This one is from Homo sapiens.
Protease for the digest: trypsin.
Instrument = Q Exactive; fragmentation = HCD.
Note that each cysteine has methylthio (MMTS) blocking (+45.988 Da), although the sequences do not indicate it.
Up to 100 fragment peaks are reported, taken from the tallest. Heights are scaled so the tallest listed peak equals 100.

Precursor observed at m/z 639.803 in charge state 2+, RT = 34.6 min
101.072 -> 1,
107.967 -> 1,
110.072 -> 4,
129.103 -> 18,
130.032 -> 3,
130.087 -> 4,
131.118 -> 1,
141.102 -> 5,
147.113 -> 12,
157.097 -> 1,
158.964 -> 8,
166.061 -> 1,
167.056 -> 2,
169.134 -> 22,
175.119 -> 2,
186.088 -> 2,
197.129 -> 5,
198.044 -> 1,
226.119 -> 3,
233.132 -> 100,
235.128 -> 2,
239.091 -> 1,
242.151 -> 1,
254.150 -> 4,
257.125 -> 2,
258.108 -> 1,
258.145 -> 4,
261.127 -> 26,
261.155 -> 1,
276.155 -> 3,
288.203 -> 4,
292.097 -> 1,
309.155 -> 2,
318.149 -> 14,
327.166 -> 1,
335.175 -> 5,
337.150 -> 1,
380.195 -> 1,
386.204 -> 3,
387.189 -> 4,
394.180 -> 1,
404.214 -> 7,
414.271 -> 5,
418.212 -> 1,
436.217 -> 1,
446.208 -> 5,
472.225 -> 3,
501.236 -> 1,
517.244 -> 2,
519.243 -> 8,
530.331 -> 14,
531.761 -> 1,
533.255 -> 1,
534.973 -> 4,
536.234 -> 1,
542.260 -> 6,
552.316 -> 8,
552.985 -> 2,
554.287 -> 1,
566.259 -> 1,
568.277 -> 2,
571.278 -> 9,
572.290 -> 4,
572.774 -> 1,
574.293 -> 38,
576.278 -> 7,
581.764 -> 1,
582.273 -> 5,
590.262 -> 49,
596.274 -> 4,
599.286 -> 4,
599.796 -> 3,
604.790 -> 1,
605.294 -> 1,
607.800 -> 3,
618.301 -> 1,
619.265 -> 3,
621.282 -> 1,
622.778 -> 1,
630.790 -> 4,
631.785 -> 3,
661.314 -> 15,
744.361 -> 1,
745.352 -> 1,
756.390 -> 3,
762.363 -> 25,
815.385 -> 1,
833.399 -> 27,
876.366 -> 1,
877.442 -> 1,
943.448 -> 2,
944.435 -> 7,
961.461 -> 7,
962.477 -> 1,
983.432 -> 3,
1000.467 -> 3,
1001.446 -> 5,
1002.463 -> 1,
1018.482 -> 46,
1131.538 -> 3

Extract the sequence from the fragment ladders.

A precursor at m/z 639.803 with charge 2+ means a neutral mass of 1277.591 Da.

y series, read from the C-terminus, beginning at water plus a proton (19.018):
y1 147.113: +128.095 = K
y2 276.155: +129.042 = E
y3 404.214: +128.059 = Q
y4 519.243: +115.029 = D
y6 661.314: +142.071 = perhaps A + A
y7 762.363: +101.049 = T
y8 833.399: +71.036 = A
y9 961.461: +128.062 = Q
y10 1018.482: +57.021 = G
Remaining mass between the last y ion and MH+: 260.12 = a gap that may be L/I + M(+15.99), or P + Y (this step gives no order)

b fragments, read from the N-terminus, starting with one proton (1.007):
b2 261.127: +260.120 = a gap that may be L/I + M(+15.99), or P + Y (this step gives no order)
b3 318.149: +57.022 = G
b4 446.208: +128.059 = Q
b5 517.244: +71.036 = A

Putting the steps together: [gap 260.120]GQAT[gap 142.071]DQEK. This is not a full sequence.

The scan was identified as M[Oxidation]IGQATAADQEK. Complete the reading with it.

M[Oxidation]I accounts for the 260.120 gap (calc. 260.119).
AA accounts for the 142.071 gap (calc. 142.074).
Calculated mass 1277.592 Da; observed 1277.591 Da.

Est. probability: 99%
Peak identities:
- y_1, 147.113
- y_2, 276.155
- y_3, 404.214
- y_4, 519.243
- y_6, 661.314
- y_7, 762.363
- y_8, 833.399
- y_9, 961.461
- y_10, 1018.482
- b_2, 261.127
- b_3, 318.149
- b_4, 446.208
- b_5, 517.244
- y_1-H2O, 129.103
- y_1-NH3, 130.087
- y_2-H2O, 258.145
- y_3-H2O, 386.204
- y_3-NH3, 387.189
- y_4-H2O, 501.236
- y_8-H2O, 815.385
- y_9-H2O, 943.448
- y_9-NH3, 944.435
- y_9-H2O++, 472.225
- y_10-H2O, 1000.467
- y_10-NH3, 1001.446
- b_2-CH4SO, 197.129
- b_3-CH4SO, 254.150
- a_2, 233.132
- a_4, 418.212
- internal GQ, 186.088
- internal GQA, 257.125
- internal QE, 258.108
- imm Q, 101.072